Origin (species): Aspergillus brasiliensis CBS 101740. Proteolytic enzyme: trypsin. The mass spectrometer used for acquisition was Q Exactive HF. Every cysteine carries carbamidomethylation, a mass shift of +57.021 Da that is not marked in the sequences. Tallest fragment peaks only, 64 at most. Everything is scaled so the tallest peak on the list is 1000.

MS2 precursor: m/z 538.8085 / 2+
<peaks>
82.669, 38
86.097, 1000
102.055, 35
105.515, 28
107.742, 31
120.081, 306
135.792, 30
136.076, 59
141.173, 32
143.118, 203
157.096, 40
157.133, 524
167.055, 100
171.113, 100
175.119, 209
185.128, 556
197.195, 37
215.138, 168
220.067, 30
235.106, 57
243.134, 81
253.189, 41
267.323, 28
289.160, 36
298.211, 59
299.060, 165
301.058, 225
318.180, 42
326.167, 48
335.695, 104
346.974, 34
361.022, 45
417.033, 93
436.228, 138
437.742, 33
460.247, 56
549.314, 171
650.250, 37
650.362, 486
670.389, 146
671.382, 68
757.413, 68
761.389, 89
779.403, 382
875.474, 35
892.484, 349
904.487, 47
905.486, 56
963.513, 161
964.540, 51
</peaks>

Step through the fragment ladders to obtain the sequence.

Charge 2+ and m/z 538.8085 put the neutral mass of the precursor at 1075.602 Da.

The y-ion series, read from the C-terminus, with a start of 19.018 (water plus a proton):
y1 175.119: +156.101 = R
y2 289.160: +114.041 = N
y3 436.228: +147.068 = F
y4 549.314: +113.086 = L/I
y5 650.362: +101.048 = T
y6 779.403: +129.041 = E
y7 892.484: +113.081 = L/I
y8 963.513: +71.029 = A
From the last y ion to the intact peptide (MH+): 113.10 = L/I

b ions read from the N-terminal end; the starting point is a proton (1.007):
b2 185.128: +184.121 = a gap that fits A + L/I (order open)
b3 298.211: +113.083 = L/I

The peptide that matches is LALETLFNR, with a calculated mass of 1075.603 Da. These steps cannot tell L from I.

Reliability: secure
Assigned peaks:
Imm-L/I: 86.097
Imm-E: 102.055
Imm-F: 120.081
a2: 157.133
y1: 175.119
b2: 185.128
internal TL: 215.138
internal LE: 243.134
y2: 289.160
b3: 298.211
y3: 436.228
y7-H2O^2: 437.742
y4: 549.314
y5: 650.362
y6-H2O: 761.389
y6: 779.403
y7: 892.484
y8: 963.513